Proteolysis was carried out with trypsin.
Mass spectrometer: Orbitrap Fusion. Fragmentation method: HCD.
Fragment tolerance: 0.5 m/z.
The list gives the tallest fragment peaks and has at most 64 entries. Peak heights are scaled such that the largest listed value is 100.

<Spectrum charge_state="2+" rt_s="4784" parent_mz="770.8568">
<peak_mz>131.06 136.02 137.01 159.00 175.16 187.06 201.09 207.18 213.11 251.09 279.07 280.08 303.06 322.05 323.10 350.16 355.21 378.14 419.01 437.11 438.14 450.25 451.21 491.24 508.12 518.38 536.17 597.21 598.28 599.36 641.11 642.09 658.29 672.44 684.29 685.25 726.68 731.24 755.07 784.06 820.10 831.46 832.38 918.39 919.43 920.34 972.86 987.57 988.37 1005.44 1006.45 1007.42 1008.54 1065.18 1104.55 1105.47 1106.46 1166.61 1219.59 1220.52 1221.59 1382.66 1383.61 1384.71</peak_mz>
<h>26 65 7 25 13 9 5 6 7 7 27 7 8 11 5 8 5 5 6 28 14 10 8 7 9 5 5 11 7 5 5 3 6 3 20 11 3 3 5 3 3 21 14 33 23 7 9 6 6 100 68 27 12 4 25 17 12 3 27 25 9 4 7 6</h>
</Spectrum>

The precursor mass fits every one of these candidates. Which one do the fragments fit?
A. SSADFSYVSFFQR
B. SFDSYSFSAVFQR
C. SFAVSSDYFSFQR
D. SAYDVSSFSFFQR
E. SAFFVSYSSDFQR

D, that is, SAYDVSSFSFFQR. Count of matched b and y ions: 6 for A, 6 for B, 4 for C, 15 for D and 6 for E.

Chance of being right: 99%
Annotated peaks:
- a(2)+, 131.06
- imm(Y), 136.02
- b(2)+, 159.00
- y(1)+, 175.16
- y(2)+, 303.06
- b(3)+, 322.05
- b(4)-H2O+, 419.01
- b(4)+, 437.11
- y(3)+, 450.25
- a(5)+, 508.12
- b(5)+, 536.17
- y(4)+, 597.21
- y(5)+, 684.29
- y(5)+ M+1, 685.25
- y(6)+, 831.46
- y(6)+ M+1, 832.38
- y(7)+, 918.39
- y(7)+ M+1, 919.43
- y(8)-H2O+, 987.57
- y(8)+, 1005.44
- y(8)+ M+1, 1006.45
- y(9)+, 1104.55
- y(9)+ M+1, 1105.47
- y(10)+, 1219.59
- y(11)+, 1382.66